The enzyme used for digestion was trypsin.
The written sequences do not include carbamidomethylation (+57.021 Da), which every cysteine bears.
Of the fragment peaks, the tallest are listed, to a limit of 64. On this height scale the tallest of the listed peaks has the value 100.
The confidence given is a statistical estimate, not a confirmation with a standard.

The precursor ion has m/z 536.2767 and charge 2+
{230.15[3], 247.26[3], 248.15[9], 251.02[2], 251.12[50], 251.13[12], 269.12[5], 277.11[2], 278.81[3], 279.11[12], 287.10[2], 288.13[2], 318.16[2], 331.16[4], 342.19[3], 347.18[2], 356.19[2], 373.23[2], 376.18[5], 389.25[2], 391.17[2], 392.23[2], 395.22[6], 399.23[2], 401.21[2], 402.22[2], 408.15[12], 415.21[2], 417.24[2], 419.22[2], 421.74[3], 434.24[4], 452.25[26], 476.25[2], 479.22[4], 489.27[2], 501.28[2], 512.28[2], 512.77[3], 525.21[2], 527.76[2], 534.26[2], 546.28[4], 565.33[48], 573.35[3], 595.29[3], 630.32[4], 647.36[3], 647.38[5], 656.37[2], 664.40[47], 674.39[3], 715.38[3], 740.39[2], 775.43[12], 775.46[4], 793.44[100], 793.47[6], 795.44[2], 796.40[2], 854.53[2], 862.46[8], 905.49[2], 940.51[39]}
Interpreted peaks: 248.15 -> y2 | 395.22 -> y3 | 452.25 -> y4 | 565.33 -> y5 | 664.40 -> y6 | 793.44 -> y7 | 940.51 -> y8 | 279.11 -> b2 | 408.15 -> b3 | 230.15 -> y2-H2O | 434.24 -> y4-H2O | 647.38 -> y6-NH3 | 775.43 -> y7-H2O | 251.13 -> a2 | 527.76 -> precursor-NH3 2+ | 376.18 -> int FEV | 417.24 -> int VLGF | 419.22 -> int LGFT | 489.27 -> int FEVL
Interpretation: MFEVLGFTK (confidence 99%)
Chemical formula: C51H78N10O13S; Theoretical neutral mass: 1070.5471 Da; Precursor mass error: -7.7 ppm; Share of listed intensity explained: 67%; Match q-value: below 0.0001; Precursor neutral mass: 1070.539 Da; Order not fixed by the main ion series: T8-K9